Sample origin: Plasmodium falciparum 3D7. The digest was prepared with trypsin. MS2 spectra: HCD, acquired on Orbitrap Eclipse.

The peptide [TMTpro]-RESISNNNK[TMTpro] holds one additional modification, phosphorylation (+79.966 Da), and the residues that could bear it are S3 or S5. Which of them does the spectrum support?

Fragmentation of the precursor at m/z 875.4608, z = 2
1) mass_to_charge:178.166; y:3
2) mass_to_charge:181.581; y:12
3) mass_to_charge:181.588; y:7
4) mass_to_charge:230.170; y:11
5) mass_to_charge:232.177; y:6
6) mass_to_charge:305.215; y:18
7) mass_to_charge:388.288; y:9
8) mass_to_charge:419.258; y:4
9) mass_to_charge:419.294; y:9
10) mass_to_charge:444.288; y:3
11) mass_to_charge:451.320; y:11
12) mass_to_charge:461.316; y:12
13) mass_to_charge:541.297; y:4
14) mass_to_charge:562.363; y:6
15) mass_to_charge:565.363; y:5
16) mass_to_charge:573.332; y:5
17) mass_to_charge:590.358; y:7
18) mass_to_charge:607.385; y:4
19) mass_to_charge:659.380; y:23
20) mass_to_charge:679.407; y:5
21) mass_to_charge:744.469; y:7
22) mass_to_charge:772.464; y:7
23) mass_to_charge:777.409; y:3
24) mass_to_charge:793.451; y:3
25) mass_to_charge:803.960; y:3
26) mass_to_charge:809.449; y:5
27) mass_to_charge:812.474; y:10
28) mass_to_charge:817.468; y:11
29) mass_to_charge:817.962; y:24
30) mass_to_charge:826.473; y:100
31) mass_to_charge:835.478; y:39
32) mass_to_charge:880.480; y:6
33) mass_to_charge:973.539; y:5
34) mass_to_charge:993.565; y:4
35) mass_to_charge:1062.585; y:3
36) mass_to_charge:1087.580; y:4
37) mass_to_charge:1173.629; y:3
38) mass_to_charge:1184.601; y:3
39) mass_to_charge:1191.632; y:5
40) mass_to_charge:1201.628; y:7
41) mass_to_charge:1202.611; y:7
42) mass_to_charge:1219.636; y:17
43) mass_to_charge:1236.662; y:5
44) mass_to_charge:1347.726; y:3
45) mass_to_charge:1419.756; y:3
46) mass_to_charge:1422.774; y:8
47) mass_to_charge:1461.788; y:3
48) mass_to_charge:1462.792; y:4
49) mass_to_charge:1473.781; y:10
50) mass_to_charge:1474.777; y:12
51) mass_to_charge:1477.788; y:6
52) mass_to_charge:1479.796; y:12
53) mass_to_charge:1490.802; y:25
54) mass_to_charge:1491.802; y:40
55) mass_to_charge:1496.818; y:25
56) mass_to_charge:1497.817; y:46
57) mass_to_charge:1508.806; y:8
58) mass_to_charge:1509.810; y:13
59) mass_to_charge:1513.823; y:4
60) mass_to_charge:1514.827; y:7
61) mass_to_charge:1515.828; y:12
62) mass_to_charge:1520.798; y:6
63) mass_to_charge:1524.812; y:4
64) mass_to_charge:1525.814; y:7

Site = S3; peptide = [TMTpro]-RES[Phospho]ISNNNK[TMTpro]. What is seen for y5 at 880.480 and y6 at 993.565 fits S3 and does not fit S5.

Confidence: 0.99
Peak annotations: {"whole tag": 305.215, "y1": 451.320, "b1": 461.316, "a2": 562.363, "y2": 565.363, "b2-NH3": 573.332, "b2": 590.358, "b3-H3PO4": 659.380, "y3": 679.407, "b4-H3PO4": 772.464, "y4": 793.451, "precursor-H3PO4(2+)": 826.473, "y5": 880.480, "b6-H3PO4": 973.539, "y6": 993.565, "y7-H3PO4": 1062.585, "b7-H3PO4": 1087.580, "y8-H3PO4": 1191.632, "b8-H3PO4": 1201.628}